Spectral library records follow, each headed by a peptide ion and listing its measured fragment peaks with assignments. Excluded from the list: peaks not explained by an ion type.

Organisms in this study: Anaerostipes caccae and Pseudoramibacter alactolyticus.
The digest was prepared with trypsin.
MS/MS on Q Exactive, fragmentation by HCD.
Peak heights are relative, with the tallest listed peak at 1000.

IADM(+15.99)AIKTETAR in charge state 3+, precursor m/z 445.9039
(705.389 1000) y6
(579.809 798) y11-CH4SO 2+
(577.294 768) y5
(611.809 752) y11 2+
(157.134 478) a2
(334.107 425) internal ADM(+15.99)
(175.119 345) y1
(544.295 317) y10-CH4SO 2+
(576.290 304) y10 2+
(818.473 250) y7
(185.129 236) b2
(518.776 236) y9 2+
(889.512 221) y8
(405.143 196) internal ADM(+15.99)A
(486.776 180) y9-CH4SO 2+
(476.246 140) y4
(263.069 140) internal DM(+15.99)
(347.204 125) y3
(353.198 117) y6 2+
(158.093 106) y1-NH3
(187.071 75) internal AD
(242.186 68) internal IK
(602.807 60) y11-H2O 2+
(102.056 56) E immonium
Assignment confidence: near certain

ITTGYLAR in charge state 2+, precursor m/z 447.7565
(86.097 1000) L/I immonium
(680.374 345) y6
(187.144 225) a2
(781.418 167) y7
(373.204 145) b4
(175.119 130) y1
(579.326 128) y5
(215.139 111) b2
(74.061 100) T immonium
(197.129 77) b2-H2O
(136.076 73) Y immonium
(359.241 67) y3
(522.307 44) y4
(159.076 39) internal TG
(158.093 30) y1-NH3
(322.141 30) internal TGY
(246.157 29) y2
(112.088 23) R-NH3 immonium
(131.082 20) internal TG-CO
(229.128 19) y2-NH3
Assignment confidence: near certain

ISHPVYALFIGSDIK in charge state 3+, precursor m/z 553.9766
(519.277 1000) y5
(120.081 915) F immonium
(632.361 694) y6
(768.405 625) b7
(881.489 448) b8
(779.429 425) y7
(260.197 380) y2
(129.102 331) y1-H2O
(233.165 281) internal LF-CO
(697.366 273) b6
(338.182 265) b3
(373.171 227) internal IGSD
(147.113 213) y1
(260.087 168) internal GSD
(136.076 168) Y immonium
(1028.561 146) b9
(320.175 146) b3-H2O
(431.230 139) internal PVYA
(534.306 133) b5
(197.129 119) internal PV
(261.159 112) internal LF
(360.194 104) internal PVY
(462.257 103) y4
(201.123 100) b2
(853.493 96) a8
(157.133 93) internal AL-CO
(740.409 92) a7
(242.078 89) internal GSD-H2O
(544.314 85) internal PVYAL
(892.512 81) y8
(506.312 77) a5
(130.086 76) y1-NH3
(750.398 76) b7-H2O
(501.268 75) y5-H2O
(614.350 64) y6-H2O
(185.129 58) internal AL
(669.376 58) a6
(863.482 56) b8-H2O
(169.133 52) internal PV-CO
(375.223 51) y3
(435.238 41) b4
Assignment confidence: near certain